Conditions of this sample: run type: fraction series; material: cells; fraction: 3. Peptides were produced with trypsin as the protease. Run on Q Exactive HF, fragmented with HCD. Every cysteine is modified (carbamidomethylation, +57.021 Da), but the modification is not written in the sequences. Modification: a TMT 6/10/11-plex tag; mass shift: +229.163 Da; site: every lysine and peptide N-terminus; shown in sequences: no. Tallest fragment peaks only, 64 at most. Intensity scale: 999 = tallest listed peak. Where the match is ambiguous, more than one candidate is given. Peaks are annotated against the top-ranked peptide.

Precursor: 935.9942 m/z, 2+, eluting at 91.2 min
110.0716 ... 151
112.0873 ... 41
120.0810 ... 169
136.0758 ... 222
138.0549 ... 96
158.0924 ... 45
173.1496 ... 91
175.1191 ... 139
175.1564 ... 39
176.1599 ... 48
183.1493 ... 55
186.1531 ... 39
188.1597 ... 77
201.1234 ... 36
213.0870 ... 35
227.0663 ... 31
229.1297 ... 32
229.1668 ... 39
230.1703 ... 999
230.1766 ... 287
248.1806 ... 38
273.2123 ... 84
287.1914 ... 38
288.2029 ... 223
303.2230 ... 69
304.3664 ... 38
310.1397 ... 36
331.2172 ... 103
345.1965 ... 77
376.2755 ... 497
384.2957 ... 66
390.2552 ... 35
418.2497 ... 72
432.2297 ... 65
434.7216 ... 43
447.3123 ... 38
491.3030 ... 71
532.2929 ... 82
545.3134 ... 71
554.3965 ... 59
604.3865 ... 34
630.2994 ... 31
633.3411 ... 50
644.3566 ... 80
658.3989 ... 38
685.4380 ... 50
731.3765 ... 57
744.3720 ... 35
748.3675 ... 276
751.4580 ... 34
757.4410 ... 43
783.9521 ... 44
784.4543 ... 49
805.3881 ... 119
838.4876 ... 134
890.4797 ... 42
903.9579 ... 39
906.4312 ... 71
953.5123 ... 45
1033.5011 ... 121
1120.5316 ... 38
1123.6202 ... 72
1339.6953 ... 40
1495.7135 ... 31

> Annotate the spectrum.
376.2755 y1 +K, 491.3030 y2 +D, 604.3865 y3 +L, 751.4580 y4 +F, 838.4876 y5 +S, 953.5123 y6 +D, 1123.6202 y8 +GI, 1339.6953 y10 +TD, 331.2172 b1 +T, 418.2497 b2 +S, 532.2929 b3 +N, 633.3411 b4 +T, 748.3675 b5 +D, 805.3881 b6 +G, 1033.5011 b8 +ID, 1120.5316 b9 +S, 1495.7135 b12 +FLD, 303.2230 a1, 390.2552 a2, 120.0810 F immonium, 230.1703 tag ion

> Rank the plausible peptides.
TSNTDGIDSFLDK [99%]

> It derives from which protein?
Long-chain fatty acid transport protein 2 (SLC27A2, O14975), residues 185 to 197.

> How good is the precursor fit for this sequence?
From the calculated m/z, 935.9936, an error of +0.7 ppm follows.

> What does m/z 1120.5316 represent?
m/z 1120.5316 is labelled b9, which refers to the first 9 residues (TSNTDGIDS), charge 1+.